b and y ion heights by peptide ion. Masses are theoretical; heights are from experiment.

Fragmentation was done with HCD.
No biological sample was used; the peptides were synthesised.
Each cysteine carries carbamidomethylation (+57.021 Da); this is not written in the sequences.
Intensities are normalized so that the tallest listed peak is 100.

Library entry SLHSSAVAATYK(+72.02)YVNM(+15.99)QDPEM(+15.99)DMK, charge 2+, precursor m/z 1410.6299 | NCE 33
147.113	16	y1
278.153	100	y2
338.182	22	b3
393.180	50	y3

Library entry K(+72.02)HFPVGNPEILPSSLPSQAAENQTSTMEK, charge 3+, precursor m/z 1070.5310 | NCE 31
147.113	14	y1
276.155	17	y2
298.141	2	y5^2
338.182	13	b2
341.190	1	b5^2
407.196	9	y3
426.722	2	b7^2
475.248	11	b8^2
485.251	12	b3
508.244	16	y4
539.769	47	b9^2
582.303	17	b4
595.276	15	y5
596.311	64	b10^2
605.274	1	y11^2
652.854	31	b11^2
669.304	9	y12^2
681.372	13	b5
696.323	24	y6
701.380	23	b12^2
738.393	5	b6
744.896	3	b13^2
761.346	84	y14^2
788.412	11	b14^2
817.888	6	y15^2
824.382	8	y7
852.436	52	b7
861.404	2	y16^2
904.920	3	y17^2
938.425	25	y8
953.447	35	y18^2
1009.989	20	y19^2
1036.544	6	b19^2
1067.467	20	y9
1078.532	54	b9
1138.505	34	y10
1179.578	2	y22^2
1191.616	70	b10
1209.542	25	y11
1236.600	5	y23^2
1304.700	100	b11
1337.600	5	y12
1424.632	7	y13
1521.685	89	y14
1575.817	1	b14
1634.769	1	y15
1688.901	14	b15
1905.886	24	y18

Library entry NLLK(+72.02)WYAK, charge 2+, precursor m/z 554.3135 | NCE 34
147.113	37	y1
218.150	21	y2
228.134	46	b2
341.218	23	b3
381.213	45	y3
440.750	5	y6^2
445.742	4	b6^2
567.293	55	y4
767.409	74	y5
880.493	100	y6
890.477	8	b6
993.577	6	y7

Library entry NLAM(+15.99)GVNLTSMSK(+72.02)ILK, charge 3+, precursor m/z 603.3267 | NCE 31
147.113	24	y1
228.134	49	b2
260.197	3	y2
299.171	12	b3
373.281	10	y3
396.238	8	y6^2
446.207	5	b4
503.228	6	b5
573.397	6	y4
602.297	22	b6
660.429	22	y5
716.340	13	b7
791.470	19	y6
829.424	22	b8
878.502	100	y7
979.549	36	y8
1148.544	6	b11
1206.676	16	y10
1235.576	4	b12
1305.745	12	y11

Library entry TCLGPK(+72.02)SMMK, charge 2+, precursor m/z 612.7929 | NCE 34
147.113	25	y1
278.153	8	y2
397.201	7	y6^2
409.194	7	y3
425.712	5	y7^2
432.191	6	b4
482.254	2	y8^2
496.226	24	y4
539.740	2	b9^2
696.342	6	y5
793.395	41	y6
850.416	100	y7
963.500	75	y8

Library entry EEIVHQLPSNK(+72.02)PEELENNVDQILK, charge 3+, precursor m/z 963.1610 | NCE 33
147.113	33	y1
259.092	27	b2
260.197	29	y2
372.177	16	b3
373.281	19	y3
471.245	8	b4
501.340	18	y4
608.304	24	b5
616.366	30	y5
674.349	32	b11^2
715.435	12	y6
736.362	68	b6
770.896	24	y13^2
829.478	13	y7
849.446	100	b7
870.954	9	y14^2
943.521	36	y8
1072.563	50	y9
1147.574	24	b10
1185.647	37	y10
1314.690	20	y11
1347.690	44	b11
1443.733	10	y12
1444.743	13	b12
1540.785	66	y13

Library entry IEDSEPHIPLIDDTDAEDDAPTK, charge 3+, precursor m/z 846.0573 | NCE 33
147.113	23	y1
243.134	46	b2
248.160	14	y2
345.213	100	y3
358.161	15	b3
404.677	12	b7^2
416.250	41	y4
445.193	11	b4
531.277	22	y5
646.304	26	y6
775.347	25	y7
808.347	56	b7
846.384	62	y8
921.431	35	b8
961.411	51	y9
981.968	10	y18^2
1018.484	17	b9
1062.459	23	y10
1131.568	46	b10
1177.485	17	y11
1292.512	61	y12
1405.597	14	y13
1615.733	46	y15

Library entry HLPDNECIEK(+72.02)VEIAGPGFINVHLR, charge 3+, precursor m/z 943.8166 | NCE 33
175.119	53	y1
251.150	41	b2
288.203	13	y2
425.262	11	y3
524.330	8	y4
526.804	27	y9^2
555.314	13	y10^2
577.273	6	b5
638.373	23	y5
706.315	8	b6
751.457	19	y6
898.526	10	y7
955.547	15	y8
1052.600	56	y9
1109.621	100	y10
1180.659	87	y11
1290.150	13	y22^2
1293.743	23	y12
1422.785	24	y13
1521.854	6	y14

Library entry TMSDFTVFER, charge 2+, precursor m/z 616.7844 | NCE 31
175.119	40	y1
233.095	26	b2
304.162	5	y2
320.127	8	b3
326.177	3	y5^2
399.711	1	y6^2
435.154	2	b4
451.230	18	y3
550.298	17	y4
651.346	26	y5
798.414	21	y6
913.441	21	y7
1000.473	100	y8
1131.514	3	y9

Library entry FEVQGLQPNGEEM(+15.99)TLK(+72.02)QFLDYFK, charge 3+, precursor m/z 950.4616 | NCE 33
147.113	61	y1
277.118	100	b2
294.181	60	y2
376.187	35	b3
457.245	50	y3
504.245	12	b4
561.267	8	b5
572.271	47	y4
674.351	22	b6
685.356	28	y5
802.409	15	b7
832.424	43	y6
899.462	9	b8
960.483	34	y7
1024.488	13	y16^2
1160.599	60	y8
1273.683	25	y9
1374.730	20	y10

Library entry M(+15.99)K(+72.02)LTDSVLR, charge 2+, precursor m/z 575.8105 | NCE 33
175.119	100	y1
288.203	9	y2
348.159	16	b2
461.243	13	b3
474.303	13	y4
589.330	11	y5
690.378	45	y6
803.462	32	y7

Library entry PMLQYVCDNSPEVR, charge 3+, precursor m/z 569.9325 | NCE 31
175.119	37	y1
229.101	38	b2
250.645	35	y4^2
274.187	55	y2
294.161	6	y5^2
342.185	31	b3
403.230	17	y3
470.243	61	b4
488.711	5	y8^2
500.283	100	y4
587.315	42	y5
633.307	68	b5
701.358	29	y6
732.375	24	b6
816.385	25	y7
892.406	3	b7
976.415	44	y8
1007.432	5	b8
1075.484	1	y9
1208.507	1	b10

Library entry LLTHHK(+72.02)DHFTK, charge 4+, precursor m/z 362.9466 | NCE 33
147.113	100	y1
227.175	9	b2
248.160	84	y2
266.648	16	y4^2
328.835	4	y7^3
374.521	49	y8^3
395.229	54	y3
408.204	11	y9^3
492.749	89	y7^2
532.288	41	y4
561.278	33	y8^2
611.802	16	y9^2
647.315	30	y5
847.431	38	y6
984.490	43	y7

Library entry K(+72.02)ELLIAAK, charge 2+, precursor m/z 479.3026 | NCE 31
147.113	59	y1
218.150	45	y2
258.181	1	y5^2
289.187	81	y3
330.166	64	b2
335.213	1	b5^2
379.245	1	y7^2
402.271	36	y4
443.250	59	b3
515.355	31	y5
556.334	28	b4
628.439	100	y6
669.418	5	b5
740.455	9	b6
757.482	53	y7
811.492	1	b7